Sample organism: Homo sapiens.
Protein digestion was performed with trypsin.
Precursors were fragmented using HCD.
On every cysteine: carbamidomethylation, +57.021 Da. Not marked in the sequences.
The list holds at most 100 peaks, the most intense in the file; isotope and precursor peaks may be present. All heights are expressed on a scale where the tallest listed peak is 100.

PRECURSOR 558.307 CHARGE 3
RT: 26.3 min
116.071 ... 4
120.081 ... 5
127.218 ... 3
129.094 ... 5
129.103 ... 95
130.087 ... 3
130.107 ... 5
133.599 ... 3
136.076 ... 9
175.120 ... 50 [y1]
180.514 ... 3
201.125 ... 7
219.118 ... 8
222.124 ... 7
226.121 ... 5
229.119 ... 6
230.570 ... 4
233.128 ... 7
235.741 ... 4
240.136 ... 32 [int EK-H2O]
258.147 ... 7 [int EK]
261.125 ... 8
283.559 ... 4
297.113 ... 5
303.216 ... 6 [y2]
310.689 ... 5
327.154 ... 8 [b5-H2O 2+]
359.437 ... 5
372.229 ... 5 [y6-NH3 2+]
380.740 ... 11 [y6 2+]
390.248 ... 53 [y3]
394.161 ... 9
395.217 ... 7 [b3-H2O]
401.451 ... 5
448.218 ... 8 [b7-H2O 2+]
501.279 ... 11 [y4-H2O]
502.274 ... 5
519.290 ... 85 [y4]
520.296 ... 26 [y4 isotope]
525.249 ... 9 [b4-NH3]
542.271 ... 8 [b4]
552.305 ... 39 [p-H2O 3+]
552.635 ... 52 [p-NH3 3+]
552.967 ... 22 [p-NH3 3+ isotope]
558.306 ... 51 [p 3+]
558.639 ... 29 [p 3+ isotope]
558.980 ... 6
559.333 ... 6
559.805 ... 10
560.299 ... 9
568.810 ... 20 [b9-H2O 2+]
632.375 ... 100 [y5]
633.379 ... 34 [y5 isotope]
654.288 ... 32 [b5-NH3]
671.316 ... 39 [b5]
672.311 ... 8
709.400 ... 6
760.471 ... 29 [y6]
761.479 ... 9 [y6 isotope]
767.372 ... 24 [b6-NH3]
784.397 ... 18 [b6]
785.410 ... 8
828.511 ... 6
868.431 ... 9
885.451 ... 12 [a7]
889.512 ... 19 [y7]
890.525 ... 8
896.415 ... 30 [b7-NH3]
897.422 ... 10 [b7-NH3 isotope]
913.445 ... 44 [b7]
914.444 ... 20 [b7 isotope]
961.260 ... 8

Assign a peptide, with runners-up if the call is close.
QQREELEKLESKR (prob. 99%)

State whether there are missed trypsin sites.
Missed sites: 3, after R3, K8 and K12.

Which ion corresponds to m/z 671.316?
At m/z 671.316 the ion is b5, which denotes the first 5 residues (QQREE), charge 1+.